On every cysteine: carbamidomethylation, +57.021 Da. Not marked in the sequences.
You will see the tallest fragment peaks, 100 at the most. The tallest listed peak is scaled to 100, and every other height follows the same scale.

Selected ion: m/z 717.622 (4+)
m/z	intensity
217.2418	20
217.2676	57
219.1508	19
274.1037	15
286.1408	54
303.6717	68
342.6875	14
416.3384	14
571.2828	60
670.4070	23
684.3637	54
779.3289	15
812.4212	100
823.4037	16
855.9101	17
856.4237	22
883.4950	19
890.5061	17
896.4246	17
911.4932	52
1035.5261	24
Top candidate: DREGLLQVFVDSAVADFDKLHDLHK
Posterior probability: 90%
Modifications: none | Formula: C128H199N35O40 | Theoretical neutral mass: 2866.4614 Da | Share of listed intensity explained: 58% | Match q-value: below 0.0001 | Protein match: Aspartate--tRNA(Asp/Asn) ligase (aspS1, Q8DSG3) | Residues: 40-64 | Species: Streptococcus mutans | Observed mass: 2866.459 Da | Order not shown by the fragments: D1-L5, F9-V10, D11-D18, K19-K25
Labelled peaks: b7 = 812.4212; b5 = 571.2828; b6 = 684.3637; b5++ = 286.1408; b8 = 911.4932; a8 = 883.4950; y15++ = 855.9101; y7 = 890.5061; internal DSA = 274.1037; b6++ = 342.6875

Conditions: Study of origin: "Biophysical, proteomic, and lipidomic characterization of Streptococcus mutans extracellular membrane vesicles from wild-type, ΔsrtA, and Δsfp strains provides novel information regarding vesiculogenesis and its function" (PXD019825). Sample from Streptococcus mutans serotype C. Conditions of this sample: material: cytoplasmic membrane; medium: Terleckyj defined medium; genotype: wild type. Protease: trypsin. Spectra from Q Exactive HF.